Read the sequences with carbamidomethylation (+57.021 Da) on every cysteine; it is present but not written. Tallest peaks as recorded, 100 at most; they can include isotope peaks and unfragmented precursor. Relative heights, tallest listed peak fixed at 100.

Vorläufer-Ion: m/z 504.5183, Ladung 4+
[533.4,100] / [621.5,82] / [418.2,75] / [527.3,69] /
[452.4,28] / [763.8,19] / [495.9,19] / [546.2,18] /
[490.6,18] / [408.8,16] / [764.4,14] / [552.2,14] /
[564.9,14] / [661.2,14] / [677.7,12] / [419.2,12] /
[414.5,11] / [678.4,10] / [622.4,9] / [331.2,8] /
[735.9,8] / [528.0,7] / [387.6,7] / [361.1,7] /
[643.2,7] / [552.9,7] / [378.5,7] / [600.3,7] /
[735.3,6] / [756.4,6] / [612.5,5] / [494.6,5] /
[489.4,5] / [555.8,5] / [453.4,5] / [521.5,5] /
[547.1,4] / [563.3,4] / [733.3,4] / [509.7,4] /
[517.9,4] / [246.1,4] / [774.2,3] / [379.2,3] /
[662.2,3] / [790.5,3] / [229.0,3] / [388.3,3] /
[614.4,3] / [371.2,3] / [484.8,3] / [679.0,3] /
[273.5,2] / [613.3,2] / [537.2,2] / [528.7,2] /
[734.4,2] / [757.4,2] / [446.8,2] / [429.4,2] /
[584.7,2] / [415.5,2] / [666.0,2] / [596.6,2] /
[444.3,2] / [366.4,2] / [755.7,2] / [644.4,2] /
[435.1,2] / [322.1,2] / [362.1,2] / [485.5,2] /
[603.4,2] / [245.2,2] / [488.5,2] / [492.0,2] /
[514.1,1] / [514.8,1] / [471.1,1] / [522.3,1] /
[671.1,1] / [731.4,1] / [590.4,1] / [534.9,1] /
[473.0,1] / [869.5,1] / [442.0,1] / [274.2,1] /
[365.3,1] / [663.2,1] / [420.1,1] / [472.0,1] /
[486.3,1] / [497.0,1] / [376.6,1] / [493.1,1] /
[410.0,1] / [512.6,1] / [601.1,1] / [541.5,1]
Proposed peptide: RVEIGKENTTIIDGAGDAR
Probability correct: 99%
Mods: none | Formula: C83H143N27O31 | Theoretical neutral mass: 2014.0443 Da | Mass error: -0.1 ppm | Backbone bonds with an ion: 8 of 18 | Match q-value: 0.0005 | Measured neutral mass: 2014.044 Da | Residues the ladder does not order: R1-T10, A18-R19
Peak assignments: 246.1 y(2), 361.1 y(3), 418.2 y(4), 546.2 y(6), 661.2 y(7), 774.2 y(8), 564.9 b(10)(2+), 621.5 b(11)(2+), 677.7 b(12)(2+), 452.4 b(12)(3+), 490.6 b(13)(3+), 763.8 b(14)(2+), 533.4 b(15)(3+), 756.4 y(8)-H2O, 527.3 a(5) or b(15)-H2O(3+), 362.1 y(3) M+1, 419.2 y(4) M+1, 547.1 y(6) M+1, 662.2 y(7) M+1

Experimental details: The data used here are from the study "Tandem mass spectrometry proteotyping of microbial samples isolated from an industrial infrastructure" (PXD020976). Enzyme: trypsin. Note that the instrument was LTQ Orbitrap. Fragment tolerance: 0.5 m/z.